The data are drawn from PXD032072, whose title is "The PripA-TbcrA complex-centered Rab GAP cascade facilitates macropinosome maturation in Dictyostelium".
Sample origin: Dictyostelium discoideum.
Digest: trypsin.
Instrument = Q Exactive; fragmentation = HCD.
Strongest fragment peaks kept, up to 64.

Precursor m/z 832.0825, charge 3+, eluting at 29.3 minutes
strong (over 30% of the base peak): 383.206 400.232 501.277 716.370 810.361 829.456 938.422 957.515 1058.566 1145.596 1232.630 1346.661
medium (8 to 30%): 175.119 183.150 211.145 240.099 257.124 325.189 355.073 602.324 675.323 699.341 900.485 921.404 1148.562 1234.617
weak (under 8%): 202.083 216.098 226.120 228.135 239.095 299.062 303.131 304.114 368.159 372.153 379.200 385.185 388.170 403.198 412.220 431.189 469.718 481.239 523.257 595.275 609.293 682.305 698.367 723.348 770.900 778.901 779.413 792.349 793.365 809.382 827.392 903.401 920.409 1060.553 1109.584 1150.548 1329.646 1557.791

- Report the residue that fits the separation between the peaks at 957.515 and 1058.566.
  gap=101.051; residue=threonine (T); residue mass=101.048

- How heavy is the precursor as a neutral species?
  2493.226 Da = 3 × (m/z − 1.00728).

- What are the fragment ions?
  - y1 +R, 175.119
- y3 +PQ, 400.232
- y4 +T, 501.277
- y5 +T, 602.324
- y6 +N, 716.370
- y7 +I, 829.456
- y8 +A, 900.485
- y9 +G, 957.515
- y10 +T, 1058.566
- y11 +S, 1145.596
- y12 +S, 1232.630
- y13 +N, 1346.661
- y15^2+ +PL, 778.901
- b3 +KYS, 379.200
- b5 +ES, 595.275
- b6 +S, 682.305
- b7 +Q, 810.361
- b8 +Q, 938.422
- b8^2+, 469.718
- b10 +PL, 1148.562
- b12^2+ +NS, 675.323
- y3-NH3, 383.206
- y6-H2O, 698.367
- y6-NH3, 699.341
- y13-NH3, 1329.646
- b7-H2O, 792.349
- b8-H2O, 920.409
- b8-NH3, 921.404
- int(PL-CO), 183.150
- int(NS), 202.083
- int(PL), 211.145
- int(SQ), 216.098
- int(QP), 226.120
- int(LN), 228.135
- int(QQ), 257.124
- int(SSQ), 303.131
- int(SES), 304.114
- int(PLN), 325.189
- int(PLNS), 412.220
- int(SSQQ), 431.189

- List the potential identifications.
  KYSESSQQPLNSSTGAINTTPQR, probability 99%

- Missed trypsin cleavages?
  1; cleavage was missed after K1.